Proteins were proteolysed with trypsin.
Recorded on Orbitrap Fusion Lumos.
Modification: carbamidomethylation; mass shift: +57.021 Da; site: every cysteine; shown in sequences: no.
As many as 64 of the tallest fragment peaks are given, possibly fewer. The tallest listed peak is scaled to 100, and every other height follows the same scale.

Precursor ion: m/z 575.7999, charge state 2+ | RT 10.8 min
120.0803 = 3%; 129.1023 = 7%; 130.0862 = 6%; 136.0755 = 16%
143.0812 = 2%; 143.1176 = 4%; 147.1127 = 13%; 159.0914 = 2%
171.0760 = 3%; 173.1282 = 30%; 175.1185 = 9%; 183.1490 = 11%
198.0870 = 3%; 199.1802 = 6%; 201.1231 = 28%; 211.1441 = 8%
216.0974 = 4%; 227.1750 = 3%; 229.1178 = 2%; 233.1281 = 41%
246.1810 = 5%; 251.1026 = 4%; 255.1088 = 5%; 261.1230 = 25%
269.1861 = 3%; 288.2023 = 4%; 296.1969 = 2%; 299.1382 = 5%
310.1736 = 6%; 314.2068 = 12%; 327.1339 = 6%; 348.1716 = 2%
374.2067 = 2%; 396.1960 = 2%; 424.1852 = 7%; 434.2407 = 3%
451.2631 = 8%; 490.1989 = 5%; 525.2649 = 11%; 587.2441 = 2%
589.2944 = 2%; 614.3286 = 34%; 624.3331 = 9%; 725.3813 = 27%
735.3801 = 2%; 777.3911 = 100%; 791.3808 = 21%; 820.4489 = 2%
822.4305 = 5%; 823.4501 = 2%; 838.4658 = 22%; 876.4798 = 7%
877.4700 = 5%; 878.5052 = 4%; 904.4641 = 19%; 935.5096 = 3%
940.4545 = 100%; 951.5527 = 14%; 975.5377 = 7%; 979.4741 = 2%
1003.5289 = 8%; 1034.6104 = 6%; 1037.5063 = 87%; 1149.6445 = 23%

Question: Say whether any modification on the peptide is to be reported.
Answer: Modifications to report: none.

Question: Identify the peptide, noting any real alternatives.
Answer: IPYYYYIR, probability 99%

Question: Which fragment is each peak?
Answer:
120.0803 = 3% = ?; 129.1023 = 7% = ?; 130.0862 = 6% = ?; 136.0755 = 16% = Y immonium
143.0812 = 2% = ?; 143.1176 = 4% = ?; 147.1127 = 13% = ?; 159.0914 = 2% = ?
171.0760 = 3% = ?; 173.1282 = 30% = ?; 175.1185 = 9% = y1; 183.1490 = 11% = a2
198.0870 = 3% = ?; 199.1802 = 6% = ?; 201.1231 = 28% = ?; 211.1441 = 8% = b2
216.0974 = 4% = ?; 227.1750 = 3% = ?; 229.1178 = 2% = ?; 233.1281 = 41% = int. PY-CO
246.1810 = 5% = ?; 251.1026 = 4% = ?; 255.1088 = 5% = ?; 261.1230 = 25% = int. PY
269.1861 = 3% = ?; 288.2023 = 4% = y2; 296.1969 = 2% = ?; 299.1382 = 5% = int. YY-CO
310.1736 = 6% = ?; 314.2068 = 12% = ?; 327.1339 = 6% = int. YY; 348.1716 = 2% = ?
374.2067 = 2% = b3; 396.1960 = 2% = ?; 424.1852 = 7% = int. PYY; 434.2407 = 3% = y3-NH3
451.2631 = 8% = y3; 490.1989 = 5% = int. YYY; 525.2649 = 11% = ?; 587.2441 = 2% = ?
589.2944 = 2% = ?; 614.3286 = 34% = y4; 624.3331 = 9% = ?; 725.3813 = 27% = ?
735.3801 = 2% = ?; 777.3911 = 100% = y5; 791.3808 = 21% = ?; 820.4489 = 2% = ?
822.4305 = 5% = ?; 823.4501 = 2% = ?; 838.4658 = 22% = ?; 876.4798 = 7% = ?
877.4700 = 5% = ?; 878.5052 = 4% = ?; 904.4641 = 19% = ?; 935.5096 = 3% = ?
940.4545 = 100% = y6; 951.5527 = 14% = ?; 975.5377 = 7% = ?; 979.4741 = 2% = ?
1003.5289 = 8% = ?; 1034.6104 = 6% = ?; 1037.5063 = 87% = y7; 1149.6445 = 23% = ?

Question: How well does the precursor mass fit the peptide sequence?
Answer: Computed m/z 575.8002, giving -0.6 ppm error.

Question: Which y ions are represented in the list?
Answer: y1, y2, y3, y4, y5, y6 and y7.

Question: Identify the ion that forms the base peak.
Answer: The ion at m/z 940.4545 is y6, corresponding to the last 6 residues (YYYYIR), charge 1+.